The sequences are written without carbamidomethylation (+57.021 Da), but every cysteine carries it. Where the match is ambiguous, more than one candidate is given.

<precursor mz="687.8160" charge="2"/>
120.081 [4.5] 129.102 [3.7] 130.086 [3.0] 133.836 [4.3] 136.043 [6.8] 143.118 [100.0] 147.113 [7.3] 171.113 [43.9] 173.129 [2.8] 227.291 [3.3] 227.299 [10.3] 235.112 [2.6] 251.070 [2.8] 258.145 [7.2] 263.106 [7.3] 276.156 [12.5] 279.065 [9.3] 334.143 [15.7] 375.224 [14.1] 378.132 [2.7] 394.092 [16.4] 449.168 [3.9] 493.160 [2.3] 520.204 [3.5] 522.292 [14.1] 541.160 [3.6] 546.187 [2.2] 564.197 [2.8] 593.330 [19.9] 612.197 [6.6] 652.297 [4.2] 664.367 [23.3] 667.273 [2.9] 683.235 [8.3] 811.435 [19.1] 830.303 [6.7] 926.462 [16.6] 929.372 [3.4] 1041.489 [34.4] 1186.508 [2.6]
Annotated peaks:
147.113,y1
276.156,y2
375.224,y3
522.292,y4
593.330,y5
664.367,y6
811.435,y7
926.462,y8
1041.489,y9
652.297,y11++
171.113,b2
334.143,b3
449.168,b4
564.197,b5
129.102,y1-H2O
130.086,y1-NH3
258.145,y2-H2O
1186.508,y10-H2O
546.187,b5-H2O
143.118,a2
235.112,internal-VM[Dioxidation]-CO
251.070,internal-M[Dioxidation]D-CO
263.106,internal-VM[Dioxidation]
279.065,internal-M[Dioxidation]D
378.132,internal-VM[Dioxidation]D
394.092,internal-M[Dioxidation]DD
493.160,internal-VM[Dioxidation]DD
541.160,internal-M[Dioxidation]DDF
120.081,imm F
Peptide candidates:
* AVM[Dioxidation]DDFAAFVEK (fairly high)
Mods: dioxidation on M3
Bond coverage: 11 of 11
Source protein: Albumin (ALB, P02768)
Taxon: Homo sapiens
Precursor neutral mass: 1373.617 Da
Order taken from the database: none

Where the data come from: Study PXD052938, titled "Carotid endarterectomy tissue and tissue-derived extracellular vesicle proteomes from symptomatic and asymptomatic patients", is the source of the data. The sample originates from Homo sapiens. The protease used was trypsin. Fragment spectra were generated by HCD and measured on Orbitrap Exploris 480.